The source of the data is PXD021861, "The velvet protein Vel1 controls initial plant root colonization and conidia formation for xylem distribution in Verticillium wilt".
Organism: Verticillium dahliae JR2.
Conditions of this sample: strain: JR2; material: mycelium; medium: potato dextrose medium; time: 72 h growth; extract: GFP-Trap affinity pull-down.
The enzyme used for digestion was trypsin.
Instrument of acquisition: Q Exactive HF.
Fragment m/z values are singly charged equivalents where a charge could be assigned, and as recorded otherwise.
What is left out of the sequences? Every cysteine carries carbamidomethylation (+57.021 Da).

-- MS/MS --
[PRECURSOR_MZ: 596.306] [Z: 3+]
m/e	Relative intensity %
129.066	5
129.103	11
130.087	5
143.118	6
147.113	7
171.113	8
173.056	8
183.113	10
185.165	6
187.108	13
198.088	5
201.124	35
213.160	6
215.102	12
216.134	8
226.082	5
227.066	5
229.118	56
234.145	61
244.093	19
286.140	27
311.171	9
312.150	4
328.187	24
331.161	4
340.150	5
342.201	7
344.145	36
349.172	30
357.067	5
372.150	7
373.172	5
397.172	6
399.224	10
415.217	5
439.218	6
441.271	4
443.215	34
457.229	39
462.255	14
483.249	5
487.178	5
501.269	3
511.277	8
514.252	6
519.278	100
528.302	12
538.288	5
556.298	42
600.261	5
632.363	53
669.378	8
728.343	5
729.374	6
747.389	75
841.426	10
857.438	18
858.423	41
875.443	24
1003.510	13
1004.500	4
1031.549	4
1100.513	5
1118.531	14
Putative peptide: LDLDVLDGAQDLGLDSK
Chance of being right: 99%
Molecular formula: C76H127N19O30
Backbone bonds with an ion: 15 of 16
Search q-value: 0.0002
Observed mass: 1785.896 Da
Residues whose order the peaks leave open: L1-D2
Fragment annotation: 129.066 internal GA, 129.103 y1-H2O, 130.087 y1-NH3, 143.118 internal LG-CO, 147.113 y1, 171.113 internal LG, 173.056 internal DG, 185.165 internal VL-CO, 187.108 internal DV-CO, 201.124 a2, 213.160 internal VL, 215.102 internal DV, 216.134 y2-H2O, 229.118 b2, 234.145 y2, 244.093 internal QD, 286.140 internal LDG, 328.187 internal LDV, 331.161 y3-H2O, 342.201 b3, 344.145 internal DLD, 349.172 y3, 372.150 internal DGAQ, 373.172 internal GLDS, 399.224 internal DLGL, 439.218 b4-H2O, 441.271 internal LDVL, 443.215 internal DLDV, 457.229 b4, 462.255 y4, 501.269 y5-H2O, 519.278 y5, 528.302 a5, 538.288 b5-H2O, 556.298 b5, 632.363 y6, 669.378 b6, 729.374 y7-H2O, 747.389 y7, 841.426 b8, 857.438 y8-H2O, 858.423 y8-NH3, 875.443 y8, 1003.510 y10, 1100.513 y11-H2O, 1118.531 y11